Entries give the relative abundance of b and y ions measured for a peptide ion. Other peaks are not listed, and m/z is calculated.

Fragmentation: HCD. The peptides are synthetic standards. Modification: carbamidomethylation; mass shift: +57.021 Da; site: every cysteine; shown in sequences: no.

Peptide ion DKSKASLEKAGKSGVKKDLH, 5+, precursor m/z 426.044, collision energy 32
    mz:156.077 ab:999 y1
    mz:244.129 ab:100 b2
    mz:256.645 ab:110 y4 2+
    mz:265.650 ab:70 b5 2+
    mz:269.161 ab:350 y2
    mz:320.692 ab:40 y5 2+
    mz:331.161 ab:40 b3
    mz:380.556 ab:80 y11 3+
    mz:384.188 ab:160 y3
    mz:423.254 ab:60 y12 3+
    mz:442.253 ab:150 y8 2+
    mz:466.268 ab:80 y13 3+
    mz:494.277 ab:60 b9 2+
    mz:496.279 ab:40 b15 3+
    mz:503.963 ab:100 y14 3+
    mz:506.301 ab:60 y9 2+
    mz:512.283 ab:250 y4
    mz:530.293 ab:50 b5
    mz:532.974 ab:250 y15 3+
    mz:534.812 ab:220 y10 2+
    mz:538.977 ab:50 b16 3+
    mz:556.653 ab:190 y16 3+
    mz:570.330 ab:240 y11 2+
    mz:634.378 ab:120 y12 2+
    mz:640.378 ab:60 y5
    mz:698.899 ab:110 y13 2+
    mz:883.500 ab:50 y8

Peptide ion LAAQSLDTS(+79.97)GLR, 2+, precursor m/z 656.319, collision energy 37
    mz:175.119 ab:669 y1
    mz:185.128 ab:999 b2
    mz:256.166 ab:180 b3
    mz:288.203 ab:160 y2
    mz:345.224 ab:270 y3
    mz:699.367 ab:220 b7
    mz:728.297 ab:110 y6
    mz:841.382 ab:110 y7
    mz:928.414 ab:270 y8

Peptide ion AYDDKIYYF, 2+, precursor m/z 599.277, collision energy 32
    mz:166.086 ab:999 y1
    mz:235.108 ab:340 b2
    mz:329.150 ab:519 y2
    mz:350.135 ab:110 b3
    mz:367.200 ab:20 y5 2+
    mz:465.162 ab:140 b4
    mz:492.213 ab:30 y3
    mz:593.257 ab:190 b5
    mz:605.297 ab:10 y4
    mz:706.341 ab:480 b6
    mz:733.392 ab:50 y5
    mz:848.419 ab:110 y6
    mz:869.404 ab:609 b7
    mz:963.446 ab:320 y7
    mz:1032.467 ab:130 b8
    mz:1126.509 ab:30 y8

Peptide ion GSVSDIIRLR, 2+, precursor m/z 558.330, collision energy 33
    mz:145.061 ab:70 b2
    mz:175.119 ab:460 y1
    mz:244.129 ab:50 b3
    mz:288.203 ab:120 y2
    mz:331.161 ab:50 b4
    mz:335.740 ab:999 y5 2+
    mz:393.253 ab:90 y6 2+
    mz:436.769 ab:180 y7 2+
    mz:444.304 ab:50 y3
    mz:446.188 ab:70 b5
    mz:486.303 ab:200 y8 2+
    mz:529.819 ab:160 y9 2+
    mz:557.388 ab:90 y4
    mz:559.272 ab:40 b6
    mz:670.472 ab:80 y5
    mz:672.356 ab:90 b7
    mz:785.499 ab:90 y6
    mz:828.457 ab:170 b8
    mz:872.531 ab:230 y7
    mz:941.541 ab:130 b9

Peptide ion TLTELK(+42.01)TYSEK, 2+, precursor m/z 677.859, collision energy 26
    mz:147.113 ab:210 y1
    mz:215.139 ab:450 b2
    mz:276.155 ab:20 y2
    mz:316.187 ab:110 b3
    mz:363.187 ab:130 y3
    mz:445.229 ab:70 b4
    mz:455.748 ab:80 y7 2+
    mz:526.251 ab:80 y4
    mz:570.793 ab:300 y9 2+
    mz:604.806 ab:20 b10 2+
    mz:627.298 ab:250 y5
    mz:797.404 ab:320 y6
    mz:910.488 ab:340 y7
    mz:1039.531 ab:300 y8
    mz:1140.578 ab:999 y9
    mz:1208.604 ab:190 b10

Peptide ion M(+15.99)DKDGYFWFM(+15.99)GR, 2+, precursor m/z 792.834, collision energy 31
    mz:175.119 ab:216 y1
    mz:232.140 ab:366 y2
    mz:263.070 ab:500 b2
    mz:379.176 ab:250 y3
    mz:391.165 ab:233 b3
    mz:506.192 ab:682 b4
    mz:526.244 ab:583 y4
    mz:563.213 ab:100 b5
    mz:661.803 ab:716 y10 2+
    mz:712.324 ab:849 y5
    mz:719.316 ab:250 y11 2+
    mz:726.276 ab:216 b6
    mz:859.392 ab:999 y6
    mz:873.345 ab:200 b7
    mz:1022.455 ab:266 y7
    mz:1059.424 ab:133 b8
    mz:1079.477 ab:966 y8
    mz:1194.504 ab:966 y9
    mz:1322.599 ab:67 y10

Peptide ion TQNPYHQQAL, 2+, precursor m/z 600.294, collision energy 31
    mz:132.102 ab:120 y1
    mz:203.139 ab:130 y2
    mz:230.114 ab:999 b2
    mz:344.156 ab:100 b3
    mz:596.315 ab:220 y5
    mz:856.431 ab:509 y7
    mz:869.390 ab:100 b7
    mz:970.474 ab:430 y8
    mz:997.449 ab:80 b8

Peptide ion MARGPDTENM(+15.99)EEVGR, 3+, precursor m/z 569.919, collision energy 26
    mz:175.119 ab:50 y1
    mz:203.085 ab:30 b2
    mz:232.140 ab:450 y2
    mz:295.151 ab:20 y5 2+
    mz:314.647 ab:70 b6 2+
    mz:331.209 ab:460 y3
    mz:359.186 ab:90 b3
    mz:365.171 ab:110 b7 2+
    mz:368.668 ab:240 y6 2+
    mz:416.207 ab:80 b4
    mz:425.690 ab:470 y7 2+
    mz:429.692 ab:210 b8 2+
    mz:460.251 ab:649 y4
    mz:486.714 ab:320 b9 2+
    mz:490.211 ab:40 y8 2+
    mz:540.735 ab:50 y9 2+
    mz:560.232 ab:440 b10 2+
    mz:589.294 ab:999 y5
    mz:624.753 ab:170 b11 2+
    mz:628.287 ab:340 b6
    mz:675.286 ab:20 y12 2+
    mz:689.274 ab:100 b12 2+
    mz:729.335 ab:300 b7
    mz:736.329 ab:400 y6
    mz:738.808 ab:20 b13 2+
    mz:753.336 ab:80 y13 2+
    mz:788.855 ab:150 y14 2+
    mz:850.372 ab:490 y7
    mz:858.377 ab:669 b8
    mz:972.420 ab:260 b9
    mz:979.415 ab:30 y8
    mz:1119.456 ab:10 b10

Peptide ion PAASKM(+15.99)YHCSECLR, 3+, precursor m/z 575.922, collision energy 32
    mz:169.097 ab:539 b2
    mz:175.119 ab:240 y1
    mz:240.134 ab:240 b3
    mz:412.673 ab:100 y6 2+
    mz:448.234 ab:120 y3
    mz:481.203 ab:100 y7 2+
    mz:636.252 ab:180 y9 2+
    mz:664.308 ab:240 y5
    mz:700.299 ab:140 y10 2+
    mz:743.815 ab:280 y11 2+
    mz:779.334 ab:809 y12 2+
    mz:814.853 ab:999 y13 2+
    mz:824.339 ab:549 y6
    mz:961.398 ab:360 y7
    mz:1124.461 ab:210 y8

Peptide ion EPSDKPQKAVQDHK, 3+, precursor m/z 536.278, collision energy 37
    mz:147.113 ab:270 y1
    mz:284.172 ab:999 y2
    mz:313.666 ab:30 y5 2+
    mz:349.185 ab:50 y6 2+
    mz:399.199 ab:170 y3
    mz:413.233 ab:30 y7 2+
    mz:477.262 ab:20 y8 2+
    mz:525.788 ab:430 y9 2+
    mz:527.257 ab:240 y4
    mz:589.836 ab:170 y10 2+
    mz:626.326 ab:529 y5
    mz:647.349 ab:70 y11 2+
    mz:662.331 ab:60 b12 2+
    mz:690.865 ab:320 y12 2+
    mz:697.363 ab:709 y6
    mz:730.860 ab:120 b13 2+
    mz:739.392 ab:30 y13 2+
    mz:782.368 ab:60 b7
    mz:825.458 ab:210 y7
    mz:953.516 ab:30 y8
    mz:1050.569 ab:220 y9

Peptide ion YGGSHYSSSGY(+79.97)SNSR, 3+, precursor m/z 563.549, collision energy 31
    mz:175.119 ab:40 y1
    mz:221.092 ab:80 b2
    mz:262.151 ab:60 y2
    mz:376.194 ab:80 y3
    mz:376.654 ab:20 b7 2+
    mz:382.142 ab:140 y6 2+
    mz:425.658 ab:120 y7 2+
    mz:463.226 ab:300 y4
    mz:469.174 ab:20 y8 2+
    mz:502.204 ab:180 b5
    mz:662.751 ab:90 y11 2+
    mz:665.268 ab:40 b6
    mz:706.256 ab:200 y5
    mz:734.778 ab:110 y13 2+
    mz:752.300 ab:50 b7
    mz:763.277 ab:999 y6
    mz:839.332 ab:40 b8
    mz:850.309 ab:170 y7
    mz:926.364 ab:20 b9
    mz:937.341 ab:140 y8
    mz:983.385 ab:40 b10
    mz:1024.373 ab:220 y9
    mz:1187.437 ab:120 y10

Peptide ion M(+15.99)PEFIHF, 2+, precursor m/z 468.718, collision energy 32
    mz:166.086 ab:643 y1
    mz:245.095 ab:115 b2
    mz:303.145 ab:999 y2
    mz:386.178 ab:69 b6 2+
    mz:395.200 ab:344 y6 2+
    mz:416.229 ab:149 y3
    mz:521.206 ab:103 b4
    mz:563.298 ab:138 y4
    mz:634.291 ab:161 b5
    mz:692.340 ab:287 y5
    mz:789.393 ab:218 y6

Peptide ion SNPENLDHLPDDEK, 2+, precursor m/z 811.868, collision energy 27
    mz:147.113 ab:40 y1
    mz:202.082 ab:90 b2
    mz:276.155 ab:160 y2
    mz:299.135 ab:10 b3
    mz:391.182 ab:70 y3
    mz:428.178 ab:20 b4
    mz:506.209 ab:10 y4
    mz:542.221 ab:20 b5
    mz:598.283 ab:30 y10 2+
    mz:603.262 ab:310 y5
    mz:655.305 ab:30 b6
    mz:662.804 ab:10 y11 2+
    mz:711.331 ab:999 y12 2+
    mz:716.346 ab:70 y6
    mz:768.352 ab:30 y13 2+
    mz:770.332 ab:10 b7
    mz:853.405 ab:80 y7
    mz:907.390 ab:50 b8
    mz:968.432 ab:80 y8
    mz:1020.474 ab:140 b9
    mz:1081.516 ab:40 y9
    mz:1195.559 ab:70 y10
    mz:1232.554 ab:30 b11
    mz:1324.602 ab:20 y11
    mz:1347.581 ab:80 b12
    mz:1421.654 ab:80 y12
    mz:1476.624 ab:20 b13

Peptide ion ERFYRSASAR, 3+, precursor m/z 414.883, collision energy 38
    mz:175.119 ab:599 y1
    mz:246.156 ab:140 y2
    mz:286.151 ab:280 b2
    mz:324.183 ab:100 y6 2+
    mz:333.188 ab:549 y3
    mz:376.696 ab:130 b5 2+
    mz:404.225 ab:410 y4
    mz:405.714 ab:400 y7 2+
    mz:420.212 ab:50 b6 2+
    mz:433.219 ab:190 b3
    mz:455.730 ab:100 b7 2+
    mz:479.249 ab:999 y8 2+
    mz:491.257 ab:729 y5
    mz:499.246 ab:190 b8 2+
    mz:534.765 ab:100 b9 2+
    mz:596.283 ab:150 b4